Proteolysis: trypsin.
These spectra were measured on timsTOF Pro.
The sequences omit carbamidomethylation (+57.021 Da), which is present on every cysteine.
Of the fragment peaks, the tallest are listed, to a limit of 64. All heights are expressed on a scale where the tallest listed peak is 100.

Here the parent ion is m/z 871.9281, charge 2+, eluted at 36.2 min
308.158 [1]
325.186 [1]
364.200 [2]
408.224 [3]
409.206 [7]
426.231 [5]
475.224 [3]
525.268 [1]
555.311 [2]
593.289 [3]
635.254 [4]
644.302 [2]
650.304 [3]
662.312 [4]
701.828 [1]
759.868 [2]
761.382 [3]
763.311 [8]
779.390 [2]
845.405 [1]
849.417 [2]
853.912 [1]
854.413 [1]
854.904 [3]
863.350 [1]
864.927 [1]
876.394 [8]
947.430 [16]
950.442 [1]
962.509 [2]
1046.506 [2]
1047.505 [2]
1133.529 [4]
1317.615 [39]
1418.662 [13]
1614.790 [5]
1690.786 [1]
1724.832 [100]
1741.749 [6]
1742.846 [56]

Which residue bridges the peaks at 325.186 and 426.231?
The observed gap, 101.045, agrees with the residue mass of threonine (T), 101.048.

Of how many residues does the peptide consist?
The peptide is 16 residues long.

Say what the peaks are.
y4 (475.224), y5 +C (635.254), y6 +Q (763.311), y7 +I (876.394), y8 +A (947.430), y9 +V (1046.506), y10 +S (1133.529), y12 +PS (1317.615), y13 +T (1418.662), y15 +PV (1614.790), b3 +QPV (325.186), b4 +T (426.231), y12-H2O(2+) (650.304), b3-NH3 (308.158), b4-H2O (408.224), b4-NH3 (409.206), b6-NH3 (593.289), b8-NH3 (779.390), precursor (1742.846), int(PSSVAI) (555.311), y9 M+1 (1047.505)

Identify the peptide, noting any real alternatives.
{"QPVTPSSVAIQCGENR": "99%"}

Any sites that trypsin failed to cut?
The peptide contains none.

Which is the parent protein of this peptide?
Zona pellucida sperm-binding protein 3 (LOC113092455, A0A6P6NZ04, Carassius auratus), residues 111 to 126; number of other genes with the same peptide: 19.